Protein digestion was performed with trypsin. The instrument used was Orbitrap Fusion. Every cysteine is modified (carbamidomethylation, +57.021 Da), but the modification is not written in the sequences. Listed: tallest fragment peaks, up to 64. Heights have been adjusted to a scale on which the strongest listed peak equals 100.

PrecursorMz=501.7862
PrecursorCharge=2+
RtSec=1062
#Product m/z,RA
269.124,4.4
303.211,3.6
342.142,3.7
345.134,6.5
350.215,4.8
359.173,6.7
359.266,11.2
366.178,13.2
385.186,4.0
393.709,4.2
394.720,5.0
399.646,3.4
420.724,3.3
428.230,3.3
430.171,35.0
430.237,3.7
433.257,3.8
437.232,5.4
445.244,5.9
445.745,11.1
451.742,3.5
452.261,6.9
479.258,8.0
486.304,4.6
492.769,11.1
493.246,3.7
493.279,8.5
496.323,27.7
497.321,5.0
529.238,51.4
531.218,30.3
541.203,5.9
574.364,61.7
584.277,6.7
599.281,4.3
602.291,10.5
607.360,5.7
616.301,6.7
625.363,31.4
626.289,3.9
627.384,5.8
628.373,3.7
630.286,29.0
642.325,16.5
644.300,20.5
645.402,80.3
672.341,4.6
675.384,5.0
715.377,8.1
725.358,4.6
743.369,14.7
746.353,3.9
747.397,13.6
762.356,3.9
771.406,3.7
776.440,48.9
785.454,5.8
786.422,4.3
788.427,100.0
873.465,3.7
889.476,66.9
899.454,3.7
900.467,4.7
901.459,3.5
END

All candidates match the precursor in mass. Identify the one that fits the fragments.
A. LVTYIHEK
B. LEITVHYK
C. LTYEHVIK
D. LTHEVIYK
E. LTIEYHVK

LTYEHVIK, candidate C.

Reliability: 0.90
Peak labels:
350.215,internal HVI
359.266,y(3)
366.178,internal EHV
394.720,y(6)(2+)
430.171,internal YEH
445.244,y(7)(2+)
479.258,internal EHVI
493.279,p-17(2+)
496.323,y(4)
529.238,internal YEHV
531.218,internal TYEH
607.360,y(5)-18
625.363,y(5)
626.289,b(5)-18
644.300,b(5)
715.377,a(6)
725.358,b(6)-18
743.369,b(6)
771.406,y(6)-17
788.427,y(6)
889.476,y(7)